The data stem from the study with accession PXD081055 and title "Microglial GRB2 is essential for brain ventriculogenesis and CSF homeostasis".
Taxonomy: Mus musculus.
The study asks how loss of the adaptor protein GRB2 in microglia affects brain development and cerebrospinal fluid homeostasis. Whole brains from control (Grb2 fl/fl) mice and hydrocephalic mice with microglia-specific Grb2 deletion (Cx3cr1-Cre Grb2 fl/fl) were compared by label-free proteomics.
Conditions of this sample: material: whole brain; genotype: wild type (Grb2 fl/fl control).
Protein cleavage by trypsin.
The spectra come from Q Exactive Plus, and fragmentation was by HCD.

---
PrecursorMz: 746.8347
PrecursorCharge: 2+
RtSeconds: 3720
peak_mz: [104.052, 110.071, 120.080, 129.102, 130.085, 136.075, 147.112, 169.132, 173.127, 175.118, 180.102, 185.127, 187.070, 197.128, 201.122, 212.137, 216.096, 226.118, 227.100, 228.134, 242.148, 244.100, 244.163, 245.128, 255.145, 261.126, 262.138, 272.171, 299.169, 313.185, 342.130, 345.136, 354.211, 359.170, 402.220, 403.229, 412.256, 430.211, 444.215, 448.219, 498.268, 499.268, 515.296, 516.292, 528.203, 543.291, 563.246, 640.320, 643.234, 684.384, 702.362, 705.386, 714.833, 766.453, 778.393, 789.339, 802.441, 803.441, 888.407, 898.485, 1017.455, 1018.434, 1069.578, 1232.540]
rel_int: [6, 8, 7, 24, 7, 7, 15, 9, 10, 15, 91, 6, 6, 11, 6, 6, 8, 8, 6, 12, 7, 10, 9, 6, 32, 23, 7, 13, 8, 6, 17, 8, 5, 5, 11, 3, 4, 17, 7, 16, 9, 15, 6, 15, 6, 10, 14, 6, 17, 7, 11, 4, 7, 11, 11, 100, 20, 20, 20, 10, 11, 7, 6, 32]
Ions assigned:
mz,ion
104.05,imm(M)
129.10,y1-18
130.09,y1-17
147.11,y1
197.13,b2-64
261.13,b2
262.14,y2
342.13,internal PED
430.21,y3-18
448.22,y3
563.25,y4
643.23,internal PEDWD
714.83,prec-64^2+
789.34,y6
888.41,y7
1017.46,y8
1232.54,y10
Match: LM(ox)SQEVPEDWDK
Match probability: 0.99
Modified residues: oxidation on M2; Theoretical neutral mass: 1491.6552 Da; Precursor mass error: -0.2 ppm; Intensity explained: 40%; Protein's organism: Mus musculus; Neutral mass: 1491.655 Da; Peptide ends: one end was not made by the enzyme; Residues the ladder does not order: L1-M2, S3-Q4, P7-E8